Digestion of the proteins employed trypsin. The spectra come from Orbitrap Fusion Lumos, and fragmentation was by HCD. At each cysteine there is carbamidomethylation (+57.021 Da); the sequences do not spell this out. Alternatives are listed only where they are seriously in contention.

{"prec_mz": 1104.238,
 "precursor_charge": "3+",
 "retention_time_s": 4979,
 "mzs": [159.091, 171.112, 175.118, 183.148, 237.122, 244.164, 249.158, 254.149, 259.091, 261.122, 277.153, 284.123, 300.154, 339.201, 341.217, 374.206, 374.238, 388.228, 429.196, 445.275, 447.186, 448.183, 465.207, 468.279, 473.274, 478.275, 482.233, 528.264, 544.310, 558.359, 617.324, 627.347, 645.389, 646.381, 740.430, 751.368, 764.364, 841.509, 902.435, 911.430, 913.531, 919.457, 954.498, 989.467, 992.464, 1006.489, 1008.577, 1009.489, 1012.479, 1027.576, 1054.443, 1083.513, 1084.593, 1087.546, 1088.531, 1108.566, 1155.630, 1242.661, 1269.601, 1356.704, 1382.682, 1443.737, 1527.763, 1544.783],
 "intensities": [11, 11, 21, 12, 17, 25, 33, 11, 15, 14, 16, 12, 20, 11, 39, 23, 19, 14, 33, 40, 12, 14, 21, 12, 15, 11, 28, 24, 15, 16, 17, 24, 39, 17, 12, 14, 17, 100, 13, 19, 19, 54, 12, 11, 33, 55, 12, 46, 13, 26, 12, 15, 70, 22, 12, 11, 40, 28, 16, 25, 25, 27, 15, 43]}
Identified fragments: {"y(3) +NLK": 374.24, "y(4) +A": 445.28, "y(5) +L": 558.36, "y(6) +S": 645.39, "y(8) +PV": 841.51, "y(10) +GQ(deam)": 1027.58, "y(11) +G": 1084.59, "y(12) +A": 1155.63, "y(13) +S": 1242.66, "y(14) +N": 1356.70, "y(15) +S": 1443.74, "y(16) +T": 1544.78, "b(2) +GI": 171.11, "b(3) +E": 300.15, "b(4) +E": 429.20, "b(5) +V": 528.26, "b(10)": 1009.49, "b(12) +PY": 1269.60, "b(13) +I": 1382.68, "y(16)-NH3": 1527.76, "b(10)-NH3": 992.46, "b(11)-H2O": 1088.53, "int YI-CO": 249.16, "int VGP": 254.15, "int EE": 259.09, "int PY": 261.12, "int YI": 277.15, "int GQ(deam)P": 284.12, "int PYI": 374.21, "int PVSLA": 468.28, "int VPYI": 473.27, "int PYIVA": 544.31}
Possible identities:
#1 GIEEVGPNNVPYIVATITSNSAGGQ(deam)PVSLANLK [0.95]
Modified residues: deamidation on Q25 | Molecular formula: C145H236N38O50 | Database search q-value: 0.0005 | Precursor neutral mass: 3309.692 Da | Residues the ladder does not order: G1-I2, G6-V10, P11-Y12, V14-I17, G24-Q25, P26-V27, N31-K33